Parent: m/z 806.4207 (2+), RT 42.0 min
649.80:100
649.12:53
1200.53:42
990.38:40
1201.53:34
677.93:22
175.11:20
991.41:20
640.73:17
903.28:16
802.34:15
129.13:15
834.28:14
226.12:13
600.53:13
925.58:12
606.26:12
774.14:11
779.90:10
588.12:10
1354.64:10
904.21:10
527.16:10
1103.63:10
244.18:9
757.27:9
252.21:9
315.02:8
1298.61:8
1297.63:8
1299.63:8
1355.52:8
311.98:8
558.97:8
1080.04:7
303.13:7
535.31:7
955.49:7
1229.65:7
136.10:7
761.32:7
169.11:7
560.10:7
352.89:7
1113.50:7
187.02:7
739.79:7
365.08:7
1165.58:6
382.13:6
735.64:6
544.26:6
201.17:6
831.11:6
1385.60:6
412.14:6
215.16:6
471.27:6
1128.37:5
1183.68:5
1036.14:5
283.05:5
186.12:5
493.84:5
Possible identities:
* VSAGPPLSTEEQLQR (almost certain)
Calculated mass: 1610.8264 Da
Precursor mass error: +0.3 ppm
Bond coverage: 12 of 14
Species: Xenopus laevis
Precursor neutral mass: 1610.827 Da
Residues whose order the peaks leave open: Q12-L13
Explained peaks: y1 175.11; y2 303.13; y4 544.26; y6 802.34; y7 903.28; y8 990.38; y9 1103.63; y10 1200.53; y11 1297.63; y11^2 649.80; y12 1354.64; y12^2 677.93; y14^2 757.27; b2 187.02; b4 315.02; b5 412.14; y4-NH3 527.16; y10-NH3 1183.68; b2-H2O 169.11; y7 M+1 904.21; y8 M+1 991.41; y10 M+1 1201.53; y11 M+1 1298.61; y12 M+1 1355.52

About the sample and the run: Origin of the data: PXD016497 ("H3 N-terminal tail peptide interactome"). The origin of the sample is Xenopus laevis. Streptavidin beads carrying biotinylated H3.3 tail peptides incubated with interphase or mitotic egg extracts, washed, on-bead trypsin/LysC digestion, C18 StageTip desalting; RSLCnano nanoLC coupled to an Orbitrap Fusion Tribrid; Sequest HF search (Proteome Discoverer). Recorded for this sample: material: egg extract; extract: biotinylated H3.3 N-terminal tail peptide pull-down, streptavidin beads. Proteolysis was carried out with trypsin. Fragmentation was done with HCD. Low-resolution MS/MS; allow 0.5 m/z on fragment masses.